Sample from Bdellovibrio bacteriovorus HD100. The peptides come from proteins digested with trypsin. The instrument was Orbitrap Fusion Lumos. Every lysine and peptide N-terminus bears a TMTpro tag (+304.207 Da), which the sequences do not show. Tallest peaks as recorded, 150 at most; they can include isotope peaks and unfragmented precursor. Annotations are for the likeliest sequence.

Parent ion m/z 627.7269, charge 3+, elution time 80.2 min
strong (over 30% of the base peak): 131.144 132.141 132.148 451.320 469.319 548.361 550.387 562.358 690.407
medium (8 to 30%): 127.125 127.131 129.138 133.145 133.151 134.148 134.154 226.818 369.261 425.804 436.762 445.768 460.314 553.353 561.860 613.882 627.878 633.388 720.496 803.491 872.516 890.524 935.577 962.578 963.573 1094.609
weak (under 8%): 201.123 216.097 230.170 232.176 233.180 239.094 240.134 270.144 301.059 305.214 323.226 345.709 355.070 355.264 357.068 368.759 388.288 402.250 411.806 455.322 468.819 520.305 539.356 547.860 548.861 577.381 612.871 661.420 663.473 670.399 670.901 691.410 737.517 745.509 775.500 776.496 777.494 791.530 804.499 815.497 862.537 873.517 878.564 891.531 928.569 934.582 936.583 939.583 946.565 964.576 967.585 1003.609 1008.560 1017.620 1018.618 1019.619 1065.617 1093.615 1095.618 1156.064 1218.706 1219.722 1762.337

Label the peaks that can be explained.
451.320 y1+ +K, 550.387 y2+ +V, 663.473 y3+ +I, 720.496 y4+ +G, 791.530 y5+ +A, 878.564 y6+ +S, 520.305 b3+ +GTG, 633.388 b4+ +L, 690.407 b5+ +G, 803.491 b6+ +L, 890.524 b7+ +S, 1003.609 b8+ +I, 1218.706 b11+ +SAG, 872.516 b7-H2O+, 775.500 a6+, 216.097 int SAG, 305.214 whole tag, 127.125 reporter ion, 127.131 reporter ion, 129.138 reporter ion, 131.144 reporter ion, 132.141 reporter ion, 132.148 reporter ion, 133.145 reporter ion, 133.151 reporter ion, 134.148 reporter ion, 134.154 reporter ion, 691.410 b5+ M+1, 804.499 b6+ M+1, 873.517 b7-H2O+ M+1, 891.531 b7+ M+1

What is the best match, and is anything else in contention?
GTGLGLSISAGIVK (prob. 99%)